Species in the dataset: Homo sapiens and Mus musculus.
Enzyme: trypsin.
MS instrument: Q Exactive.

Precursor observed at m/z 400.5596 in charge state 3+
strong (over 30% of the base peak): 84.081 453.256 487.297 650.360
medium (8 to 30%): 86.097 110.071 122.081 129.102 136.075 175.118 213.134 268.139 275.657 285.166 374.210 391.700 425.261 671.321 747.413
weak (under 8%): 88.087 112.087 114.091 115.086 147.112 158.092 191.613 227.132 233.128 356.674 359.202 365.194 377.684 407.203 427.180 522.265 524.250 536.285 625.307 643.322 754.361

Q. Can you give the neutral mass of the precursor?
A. Using (m/z − 1.00728) × 3, the mass is 1198.657 Da.

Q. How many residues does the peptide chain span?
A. It contains 11 residues.

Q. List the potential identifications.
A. RQAPPPPPPSR (prob. 95%)

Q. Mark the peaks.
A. {"112.087": "imm(R-NH3)", "158.092": "y1-NH3", "175.118": "y1", "227.132": "b4++", "268.139": "b2-NH3", "275.657": "b5++", "285.166": "b2", "359.202": "y3", "374.210": "y7++", "425.261": "a4", "453.256": "b4", "536.285": "y5-NH3", "650.360": "y6", "747.413": "y7"}

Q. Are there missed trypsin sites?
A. 1 missed: after R1.

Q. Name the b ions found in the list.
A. b2, b4 and b5.

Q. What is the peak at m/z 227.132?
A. At m/z 227.132 the ion is b4++, which denotes the first 4 residues (RQAP), charge 2+.

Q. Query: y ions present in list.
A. y1, y3, y6 and y7.